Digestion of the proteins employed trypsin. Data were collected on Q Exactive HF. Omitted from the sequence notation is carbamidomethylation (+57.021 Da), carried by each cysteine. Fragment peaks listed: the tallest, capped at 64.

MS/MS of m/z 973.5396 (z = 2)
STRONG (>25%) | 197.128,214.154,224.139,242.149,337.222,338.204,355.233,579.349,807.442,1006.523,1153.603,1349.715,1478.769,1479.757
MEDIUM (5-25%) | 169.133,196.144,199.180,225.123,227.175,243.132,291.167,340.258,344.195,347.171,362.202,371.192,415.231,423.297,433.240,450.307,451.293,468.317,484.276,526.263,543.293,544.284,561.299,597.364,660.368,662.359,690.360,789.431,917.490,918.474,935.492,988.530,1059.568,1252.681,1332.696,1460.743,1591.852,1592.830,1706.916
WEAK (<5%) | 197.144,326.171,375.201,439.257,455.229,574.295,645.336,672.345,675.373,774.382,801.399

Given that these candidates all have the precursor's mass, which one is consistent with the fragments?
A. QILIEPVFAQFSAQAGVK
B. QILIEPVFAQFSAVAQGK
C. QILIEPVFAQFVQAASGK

C, QILIEPVFAQFVQAASGK. Tally of matched b and y ions: 14 for A, 14 for B and 18 for C.

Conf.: very strong
Assignments:
y3: 291.167
y4: 362.202
y5: 433.240
y6: 561.299
y7: 660.368
y8: 807.442
y9: 935.492
y10: 1006.523
y11: 1153.603
y12: 1252.681
y13: 1349.715
y13++: 675.373
y14: 1478.769
y15: 1591.852
b2: 242.149
b3: 355.233
b4: 468.317
b5: 597.364
y4-H2O: 344.195
y5-H2O: 415.231
y6-H2O: 543.293
y8-H2O: 789.431
y9-H2O: 917.490
y9-NH3: 918.474
y10-H2O: 988.530
y13-NH3: 1332.696
y14-H2O: 1460.743
b2-H2O: 224.139
b2-NH3: 225.123
b3-H2O: 337.222
b3-NH3: 338.204
b4-H2O: 450.307
b4-NH3: 451.293
b5-H2O: 579.349
a2: 214.154
internal PV-CO: 169.133
internal PV: 197.128
internal IL-CO: 199.180
internal IL: 227.175
internal IE: 243.132
internal EPV: 326.171
internal ILI: 340.258
internal FAQ: 347.171
internal QFV: 375.201
internal IEPV: 439.257
internal PVFAQF: 690.360